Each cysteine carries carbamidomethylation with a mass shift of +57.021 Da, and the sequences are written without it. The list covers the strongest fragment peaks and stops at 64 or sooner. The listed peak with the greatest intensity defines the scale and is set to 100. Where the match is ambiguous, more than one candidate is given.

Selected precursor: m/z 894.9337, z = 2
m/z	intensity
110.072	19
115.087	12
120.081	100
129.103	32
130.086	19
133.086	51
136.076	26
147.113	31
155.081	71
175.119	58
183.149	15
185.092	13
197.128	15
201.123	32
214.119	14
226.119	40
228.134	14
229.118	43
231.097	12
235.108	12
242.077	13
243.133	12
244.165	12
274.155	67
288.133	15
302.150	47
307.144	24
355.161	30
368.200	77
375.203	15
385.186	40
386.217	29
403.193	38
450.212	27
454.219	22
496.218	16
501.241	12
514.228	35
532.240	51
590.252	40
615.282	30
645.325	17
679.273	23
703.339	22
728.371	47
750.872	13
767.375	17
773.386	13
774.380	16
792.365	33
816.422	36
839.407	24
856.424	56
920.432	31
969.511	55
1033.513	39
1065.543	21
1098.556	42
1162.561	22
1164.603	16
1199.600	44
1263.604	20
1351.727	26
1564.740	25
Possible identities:
- [-17.0265]-QIPGFTELQLNDQM[+15.9949]R (confidence 99%)
Molecular formula: C77H121N21O26S | Precursor mass error: +0.9 ppm | Bonds covered: 10 of 14 | Observed mass: 1787.853 Da
Annotation:
110.072	19	none
115.087	12	none
120.081	100	imm. F
129.103	32	none
130.086	19	none
133.086	51	none
136.076	26	none
147.113	31	none
155.081	71	none
175.119	58	y1
183.149	15	none
185.092	13	none
197.128	15	a2
201.123	32	none
214.119	14	none
226.119	40	none
228.134	14	none
229.118	43	none
231.097	12	none
235.108	12	none
242.077	13	none
243.133	12	none
244.165	12	none
274.155	67	none
288.133	15	none
302.150	47	int(PGF)
307.144	24	none
355.161	30	none
368.200	77	none
375.203	15	none
385.186	40	none
386.217	29	y3-64
403.193	38	none
450.212	27	y3
454.219	22	none
496.218	16	none
501.241	12	y4-64
514.228	35	none
532.240	51	int(PGFTE)
590.252	40	none
615.282	30	y5-64
645.325	17	int(PGFTEL)
679.273	23	y5
703.339	22	none
728.371	47	y6-64
750.872	13	none
767.375	17	none
773.386	13	none
774.380	16	none
792.365	33	y6
816.422	36	none
839.407	24	y14^2
856.424	56	y7-64
920.432	31	y7
969.511	55	y8-64
1033.513	39	y8
1065.543	21	none
1098.556	42	y9-64
1162.561	22	y9
1164.603	16	none
1199.600	44	y10-64
1263.604	20	y10
1351.727	26	none
1564.740	25	y13

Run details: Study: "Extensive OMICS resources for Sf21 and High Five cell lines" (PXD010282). The study's record names Spodoptera frugiperda and Trichoplusia ni. Sample conditions: strain: Sf21; material: cells; extract: tryptic peptides, high pH reversed-phase prefractionated; method: MaxQuant Andromeda peak list, HCD FTMS. Digestion enzyme: trypsin. These are deconvoluted peaks, so an ion of higher charge, the precursor included, can appear at its 1+ m/z.